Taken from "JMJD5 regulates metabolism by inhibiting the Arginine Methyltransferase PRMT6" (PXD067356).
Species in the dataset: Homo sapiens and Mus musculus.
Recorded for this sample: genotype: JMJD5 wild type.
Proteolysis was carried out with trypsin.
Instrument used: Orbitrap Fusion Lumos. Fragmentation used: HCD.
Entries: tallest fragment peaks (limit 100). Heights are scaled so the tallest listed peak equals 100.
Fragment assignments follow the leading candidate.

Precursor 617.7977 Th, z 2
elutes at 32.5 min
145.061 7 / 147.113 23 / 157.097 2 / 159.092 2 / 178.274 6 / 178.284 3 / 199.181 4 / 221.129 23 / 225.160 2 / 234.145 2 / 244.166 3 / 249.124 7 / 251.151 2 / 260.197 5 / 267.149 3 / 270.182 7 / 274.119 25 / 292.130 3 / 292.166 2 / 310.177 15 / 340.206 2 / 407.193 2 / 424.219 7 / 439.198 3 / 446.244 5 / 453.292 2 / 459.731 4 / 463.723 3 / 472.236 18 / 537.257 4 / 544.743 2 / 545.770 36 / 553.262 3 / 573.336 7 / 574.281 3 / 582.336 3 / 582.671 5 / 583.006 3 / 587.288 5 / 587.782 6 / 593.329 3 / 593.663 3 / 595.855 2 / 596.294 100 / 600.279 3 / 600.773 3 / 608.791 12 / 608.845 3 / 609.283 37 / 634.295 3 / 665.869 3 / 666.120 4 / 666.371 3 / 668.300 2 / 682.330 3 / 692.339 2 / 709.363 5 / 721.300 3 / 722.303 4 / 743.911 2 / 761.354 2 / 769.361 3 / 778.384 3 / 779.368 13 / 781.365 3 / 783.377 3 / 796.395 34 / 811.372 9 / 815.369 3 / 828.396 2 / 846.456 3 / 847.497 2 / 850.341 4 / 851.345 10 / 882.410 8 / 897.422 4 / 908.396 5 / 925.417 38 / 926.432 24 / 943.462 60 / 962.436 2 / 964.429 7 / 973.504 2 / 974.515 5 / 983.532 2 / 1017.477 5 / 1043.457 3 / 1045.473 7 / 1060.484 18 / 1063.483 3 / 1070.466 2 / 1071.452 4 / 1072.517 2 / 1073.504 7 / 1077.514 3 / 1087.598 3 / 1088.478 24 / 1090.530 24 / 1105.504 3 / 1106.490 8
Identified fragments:
y1 147.11
y2 310.18
y3 424.22
y4 553.26
y5 709.36
y6 796.40
y7 943.46
y7²⁺ 472.24
y8 1090.53
y8²⁺ 545.77
b1 145.06
b2 292.13
b3 439.20
b5 682.33
b6 811.37
b7 925.42
b8 1088.48
b8²⁺ 544.74
y2-H2O 292.17
y3-NH3 407.19
y5-NH3 692.34
y6-H2O 778.38
y6-NH3 779.37
y7-NH3 926.43
y7-NH3²⁺ 463.72
y8-H2O 1072.52
y8-NH3 1073.50
y8-NH3²⁺ 537.26
b2-H2O 274.12
b7-NH3 908.40
b8-H2O 1070.47
b8-NH3 1071.45
a6 783.38
a7 897.42
a8 1060.48
p-H2O²⁺ 608.79
p-NH3²⁺ 609.28
Proposed peptide: (carb)-TFFSRENYK
ID confidence: 0.90
Other possibilities: none close
Elemental formula: C56H79N15O17 | Theoretical neutral mass: 1233.5778 Da | Precursor mass error: +2.4 ppm | Share of listed intensity explained: 59% | Bond coverage: 8 of 8 | Protein match: Little elongation complex subunit 2 (ICE2, Q659A1) | Precursor neutral mass: 1233.581 Da | Residues the ladder does not order: none